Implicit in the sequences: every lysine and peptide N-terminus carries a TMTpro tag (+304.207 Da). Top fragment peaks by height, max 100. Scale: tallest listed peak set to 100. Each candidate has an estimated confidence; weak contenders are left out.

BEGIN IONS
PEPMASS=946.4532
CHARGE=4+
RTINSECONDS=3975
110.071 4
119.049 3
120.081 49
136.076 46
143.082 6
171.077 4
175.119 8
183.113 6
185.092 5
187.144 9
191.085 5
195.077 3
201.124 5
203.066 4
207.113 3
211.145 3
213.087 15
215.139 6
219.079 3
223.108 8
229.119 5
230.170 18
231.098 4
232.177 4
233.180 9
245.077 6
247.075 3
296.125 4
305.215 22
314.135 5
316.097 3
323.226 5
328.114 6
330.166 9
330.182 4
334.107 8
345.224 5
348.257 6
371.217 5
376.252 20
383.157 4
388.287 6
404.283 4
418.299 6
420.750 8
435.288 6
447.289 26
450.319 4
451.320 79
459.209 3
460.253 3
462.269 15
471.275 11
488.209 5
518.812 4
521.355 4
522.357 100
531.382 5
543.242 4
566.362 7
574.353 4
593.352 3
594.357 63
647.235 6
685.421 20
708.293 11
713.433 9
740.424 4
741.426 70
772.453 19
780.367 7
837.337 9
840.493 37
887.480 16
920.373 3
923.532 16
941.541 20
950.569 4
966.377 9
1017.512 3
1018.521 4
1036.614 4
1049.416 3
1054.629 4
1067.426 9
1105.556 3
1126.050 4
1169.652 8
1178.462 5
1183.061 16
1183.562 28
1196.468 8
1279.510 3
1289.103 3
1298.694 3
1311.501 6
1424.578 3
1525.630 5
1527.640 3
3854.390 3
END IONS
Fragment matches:
451.320 → y1
522.357 → y2
685.421 → y3
772.453 → y4
887.480 → y5
1018.521 → y6
1105.556 → y7
376.252 → b1
447.289 → b2
594.357 → b3
741.426 → b4
840.493 → b5
941.541 → b6
1054.629 → b7
1169.652 → b8
1298.694 → b9
1017.512 → b15^2+
1183.061 → b18^2+
1289.103 → b20^2+
923.532 → b6-H2O
1036.614 → b7-H2O
348.257 → a1
566.362 → a3
713.433 → a4
183.113 → int. VT-H2O
185.092 → int. DP-CO
187.144 → int. TL-CO
191.085 → int. SM-CO
201.124 → int. VT
203.066 → int. DS
213.087 → int. DP
215.139 → int. TL
219.079 → int. SM
229.119 → int. LD
231.098 → int. ET
245.077 → int. DE
247.075 → int. MD
296.125 → int. PDT-H2O
314.135 → int. PDT
316.097 → int. SMD-H2O
328.114 → int. DPD
330.166 → int. TLD
334.107 → int. SMD
459.209 → int. TLDE
488.209 → int. RSED
647.235 → int. PDTSMD
120.081 → F immonium
136.076 → Y immonium
305.215 → intact tag
1183.562 → b18^2+ 13C
Shortlist:
1. AAFFVTLDETEEGYRSEDPDTSMDSYAK [99%]
Mods: only the fixed ones; Elemental formula: C153[13C]14H250N34[15N]4O59S; Calculated monoisotopic mass: 3781.7802 Da; Precursor mass error: +0.9 ppm; Intensity explained: 75%; Bonds covered: 19 of 27; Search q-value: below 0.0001; Protein: Carnitine O-palmitoyltransferase 1, liver isoform (CPT1A, P50416); Residues: 414-441; Organism: Homo sapiens; Precursor neutral mass: 3781.784 Da

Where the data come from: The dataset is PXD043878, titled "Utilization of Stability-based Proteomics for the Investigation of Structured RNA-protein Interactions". Source species: Homo sapiens. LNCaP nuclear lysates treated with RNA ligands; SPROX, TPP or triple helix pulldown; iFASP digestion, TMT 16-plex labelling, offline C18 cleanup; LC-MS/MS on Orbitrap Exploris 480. The sample: strain: LNCaP; material: nuclear lysate. Proteolysis: trypsin. Fragmentation: HCD; instrument: Orbitrap Exploris 480.